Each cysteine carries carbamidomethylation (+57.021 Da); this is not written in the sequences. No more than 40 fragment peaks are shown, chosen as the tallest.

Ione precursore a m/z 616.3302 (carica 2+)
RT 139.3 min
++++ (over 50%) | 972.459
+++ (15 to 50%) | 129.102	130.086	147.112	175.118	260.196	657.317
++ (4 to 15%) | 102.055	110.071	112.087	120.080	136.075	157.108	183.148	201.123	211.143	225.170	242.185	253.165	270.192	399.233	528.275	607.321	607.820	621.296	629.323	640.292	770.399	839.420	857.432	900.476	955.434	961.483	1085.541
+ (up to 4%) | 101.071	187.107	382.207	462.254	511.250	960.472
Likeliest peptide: RLEEEISDLK (very strong)
Chemical formula: C52H90N14O20; Matched intensity: 83%; Backbone bonds with an ion: 8 of 9; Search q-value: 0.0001; From protein: Major antigen (Bma-lfi-1.2, A0A4E9EQ38); Position in protein: 1237-1246; Species: Brugia malayi; Precursor neutral mass: 1230.646 Da; Residues the ladder does not order: R1-L2
Labelled peaks: 102.06 is imm(E), 112.09 is imm(R-NH3), 129.10 is y1-H2O+, 130.09 is y1-NH3+, 147.11 is y1+, 201.12 is int(IS), 242.19 is y2-H2O+, 253.17 is b2-NH3+, 260.20 is y2+, 270.19 is b2+, 382.21 is b3-NH3+, 399.23 is b3+, 462.25 is y4+, 511.25 is b4-NH3+, 528.28 is b4+, 607.32 is prec-H2O++, 607.82 is prec-NH3++, 629.32 is a5+, 640.29 is b5-NH3+, 657.32 is b5+, 770.40 is b6+, 839.42 is b7-H2O+, 857.43 is b7+, 955.43 is b8-NH3+, 972.46 is b8+, 1085.54 is b9+

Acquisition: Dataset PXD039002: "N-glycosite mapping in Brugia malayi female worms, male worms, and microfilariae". Sample: Brugia malayi. Sample details: material: whole worms; time: adult male; treatment: PNGase F deglycosylation in 18O water; extract: total tryptic peptides (no enrichment). The proteins underwent trypsin digestion. Acquired on Q Exactive.